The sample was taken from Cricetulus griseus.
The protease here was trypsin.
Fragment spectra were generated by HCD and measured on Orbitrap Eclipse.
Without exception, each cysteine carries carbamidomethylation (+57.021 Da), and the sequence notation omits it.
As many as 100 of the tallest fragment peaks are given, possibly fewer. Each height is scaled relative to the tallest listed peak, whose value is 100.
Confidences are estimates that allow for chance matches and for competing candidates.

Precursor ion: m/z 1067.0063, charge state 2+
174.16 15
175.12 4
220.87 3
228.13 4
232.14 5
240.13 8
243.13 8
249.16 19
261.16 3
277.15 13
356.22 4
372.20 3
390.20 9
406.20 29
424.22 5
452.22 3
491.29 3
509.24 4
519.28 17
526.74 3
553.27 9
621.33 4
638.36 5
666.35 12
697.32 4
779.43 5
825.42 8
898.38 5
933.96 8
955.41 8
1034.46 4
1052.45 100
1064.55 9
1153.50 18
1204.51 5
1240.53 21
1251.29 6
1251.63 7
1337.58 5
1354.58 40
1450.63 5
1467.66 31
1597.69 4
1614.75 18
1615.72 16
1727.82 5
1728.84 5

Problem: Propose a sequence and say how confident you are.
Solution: YIELFLNSTPGGGSGMGGYGR - almost certain

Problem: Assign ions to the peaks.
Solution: 175.12 = y1; 232.14 = y2; 452.22 = y4; 509.24 = y5; 697.32 = y7; 898.38 = y10; 955.41 = y11; 1052.45 = y12; 526.74 = y12^2+; 1153.50 = y13; 1240.53 = y14; 1354.58 = y15; 1467.66 = y16; 1614.75 = y17; 1727.82 = y18; 277.15 = b2; 406.20 = b3; 519.28 = b4; 666.35 = b5; 779.43 = b6; 1034.46 = y12-H2O; 1450.63 = y16-NH3; 1597.69 = y17-NH3; 1064.55 = b9-NH3; 249.16 = a2; 491.29 = a4; 638.36 = a5; 228.13 = LN internal; 243.13 = IE internal; 261.16 = LF internal; 356.22 = IEL internal; 390.20 = ELF internal; 1728.84 = y18 13C

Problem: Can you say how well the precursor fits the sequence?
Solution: The calculated m/z equals 1067.0071; accordingly, the error equals -0.8 ppm.

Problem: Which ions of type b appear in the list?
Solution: b2, b3, b4, b5 and b6.

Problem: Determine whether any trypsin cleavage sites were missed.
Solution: Count: 0.

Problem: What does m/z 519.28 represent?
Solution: m/z: 519.28 | Ion: b4 | Description: the first 4 residues (YIEL), charge 1+